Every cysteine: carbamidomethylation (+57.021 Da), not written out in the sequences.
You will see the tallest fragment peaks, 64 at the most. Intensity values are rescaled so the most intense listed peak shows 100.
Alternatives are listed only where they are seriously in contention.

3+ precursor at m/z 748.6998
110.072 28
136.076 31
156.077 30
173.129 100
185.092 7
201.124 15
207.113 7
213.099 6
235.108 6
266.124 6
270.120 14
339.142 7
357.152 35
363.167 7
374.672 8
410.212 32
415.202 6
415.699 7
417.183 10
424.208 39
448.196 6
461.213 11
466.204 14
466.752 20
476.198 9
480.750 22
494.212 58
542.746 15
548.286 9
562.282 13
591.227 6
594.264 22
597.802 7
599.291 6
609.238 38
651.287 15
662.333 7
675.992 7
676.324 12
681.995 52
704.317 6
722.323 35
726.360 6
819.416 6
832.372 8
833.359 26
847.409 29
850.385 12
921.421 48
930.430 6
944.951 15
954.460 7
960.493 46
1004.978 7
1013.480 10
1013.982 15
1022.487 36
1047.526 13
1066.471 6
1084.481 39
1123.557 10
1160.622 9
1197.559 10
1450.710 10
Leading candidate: SLPSGSHQGPVIYAQLDHSGGH
Estimated confidence: 99%
Elemental formula: C97H146N30O32 | Theoretical neutral mass: 2243.0719 Da | Error: +2.5 ppm | Bond coverage: 13 of 21 | Taxon: Homo sapiens | Neutral mass: 2243.078 Da | Residues whose order the peaks leave open: S1-L2, P3-Q8, G9-V11
Fragment matches:
a2 173.129
y5 494.212
y20³⁺ 681.995
y9 921.421
y10 1084.481
y6 609.238
y20²⁺ 1022.487
y4 357.152
y7 722.323
imm. Y 136.076
y1 156.077
imm. H 110.072
y8-NH3 833.359
int(PSGSHQ) 594.264
y20-NH3²⁺ 1013.982
b2 201.124
y10²⁺ 542.746
int(PSGSH) 466.204
y3 270.120
b11 1047.526
y8 850.385
y9²⁺ 461.213
y8-NH3²⁺ 417.183
y11 1197.559
y14 1450.710
y20-H2O²⁺ 1013.480
y5-H2O 476.198
y8-H2O 832.372
int(YAQ) 363.167
b13²⁺ 662.333
int(PS) 185.092
int(YA-CO) 207.113
y4-H2O 339.142
y6-H2O 591.227
y2 213.099
y7-H2O 704.317
int(HQ) 266.124
y10-H2O 1066.471
y11²⁺ 599.291
int(YA) 235.108

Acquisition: Taxonomy: Homo sapiens. Acquired with HCD fragmentation.